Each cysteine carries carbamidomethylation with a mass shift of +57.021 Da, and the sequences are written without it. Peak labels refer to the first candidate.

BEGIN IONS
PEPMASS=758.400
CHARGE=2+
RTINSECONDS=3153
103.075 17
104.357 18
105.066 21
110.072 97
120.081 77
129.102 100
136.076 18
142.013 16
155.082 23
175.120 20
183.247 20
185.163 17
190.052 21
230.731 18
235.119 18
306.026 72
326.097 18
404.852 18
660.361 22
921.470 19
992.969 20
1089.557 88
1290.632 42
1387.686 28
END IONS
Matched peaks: 175.120 [y1], 921.470 [y6], 1089.557 [y8], 1290.632 [y10], 1387.686 [y11], 120.081 [immonium F]
Peptide candidates:
1) KPSNPAFWWINR, probability 90%
Molecular formula: C73H102N20O16; Calculated mass: 1514.7783 Da; Intensity explained: 33%; Bonds covered: 5 of 11; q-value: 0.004; Protein: Acyl-coenzyme A synthetase ACSM3, mitochondrial (ACSM3, Q53FZ2); Protein positions: 77-88; Order not shown by the fragments: S3-N4, P5-A6, F7-N11

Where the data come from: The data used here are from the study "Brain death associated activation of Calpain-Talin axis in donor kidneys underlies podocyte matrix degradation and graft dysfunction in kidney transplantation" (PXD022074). Material from Homo sapiens was analysed. Conditions of this sample: run type: fraction series; material: kidney cortex biopsy, pooled; fraction: gel slice 12. Digestion: trypsin. Mass spectrometer used: Q Exactive HF.